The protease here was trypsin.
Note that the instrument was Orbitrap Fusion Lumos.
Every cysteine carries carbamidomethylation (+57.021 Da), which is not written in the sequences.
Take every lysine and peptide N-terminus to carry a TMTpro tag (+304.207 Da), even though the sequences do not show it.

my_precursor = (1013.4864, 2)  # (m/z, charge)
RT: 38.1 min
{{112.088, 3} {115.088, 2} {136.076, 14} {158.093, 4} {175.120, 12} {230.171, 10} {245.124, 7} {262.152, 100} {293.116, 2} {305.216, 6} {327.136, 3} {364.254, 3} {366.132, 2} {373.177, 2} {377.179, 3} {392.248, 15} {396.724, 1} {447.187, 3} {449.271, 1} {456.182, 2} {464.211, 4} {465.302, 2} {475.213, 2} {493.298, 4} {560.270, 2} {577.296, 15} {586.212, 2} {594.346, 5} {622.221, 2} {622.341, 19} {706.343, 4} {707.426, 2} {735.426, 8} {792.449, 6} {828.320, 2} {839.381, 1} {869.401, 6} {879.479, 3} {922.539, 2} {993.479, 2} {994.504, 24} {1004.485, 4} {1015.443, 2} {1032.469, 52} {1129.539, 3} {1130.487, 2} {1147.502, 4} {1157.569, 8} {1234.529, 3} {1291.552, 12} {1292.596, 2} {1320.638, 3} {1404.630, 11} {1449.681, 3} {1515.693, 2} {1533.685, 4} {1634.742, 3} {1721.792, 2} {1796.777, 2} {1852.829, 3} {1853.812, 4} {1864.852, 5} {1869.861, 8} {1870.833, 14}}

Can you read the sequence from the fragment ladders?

The precursor is at m/z 1013.4864, its charge is 2+, and its neutral mass is 2024.958 Da.

We read the y series from the C-terminus, starting from water plus a proton (19.018):
y1 175.120: +156.102 = R
y2 262.152: +87.032 = S
y3 377.179: +115.027 = D
y4 464.211: +87.032 = S
y5 577.296: +113.085 = L/I
y6 706.343: +129.047 = E
y7 869.401: +163.058 = Y
y8 1032.469: +163.068 = Y
y9 1147.502: +115.033 = D
y10 1234.529: +87.027 = S
y11 1291.552: +57.023 = G
y12 1404.630: +113.078 = L/I
y13 1533.685: +129.055 = E
y14 1634.742: +101.057 = T
MH+ exceeds the last y ion by 391.22, corresponding to S with the terminal +304.21

b ladder as read from the N-terminus, with a proton (1.007) as the base:
b1 392.248: +391.241 = S with the terminal +304.21
b2 493.298: +101.050 = T
b3 622.341: +129.043 = E
b4 735.426: +113.085 = L/I
b5 792.449: +57.023 = G
b6 879.479: +87.030 = S
b7 994.504: +115.025 = D
b8 1157.569: +163.065 = Y
b9 1320.638: +163.069 = Y
b10 1449.681: +129.043 = E

STELGSDYYELSDSR is the matched peptide, and its calculated mass is 2024.950 Da. The ladders do not distinguish L from I.

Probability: 99%
Labelled peaks: 262.152 -> y2, 1032.469 -> y8, 994.504 -> b7, 622.341 -> b3, 392.248 -> b1, 577.296 -> y5, 136.076 -> imm. Y, 175.120 -> y1, 1291.552 -> y11, 1404.630 -> y12, 1157.569 -> b8, 735.426 -> b4, 245.124 -> y2-NH3, 305.216 -> cleaved tag, 792.449 -> b5, 869.401 -> y7, 594.346 -> a3, 706.343 -> y6, 158.093 -> y1-NH3, 493.298 -> b2, 1004.485 -> precursor-H2O^2, 1147.502 -> y9, 464.211 -> y4, 1533.685 -> y13, 112.088 -> imm. R-NH3, 364.254 -> a1, 377.179 -> y3, 1449.681 -> b10, 879.479 -> b6, 1634.742 -> y14, 1234.529 -> y10, 1320.638 -> b9, 447.187 -> y4-NH3, 327.136 -> YY internal, 293.116 -> YE internal, 366.132 -> SDY internal, 465.302 -> a2, 1015.443 -> y8-NH3, 456.182 -> YYE internal, 707.426 -> a4, 560.270 -> y5-NH3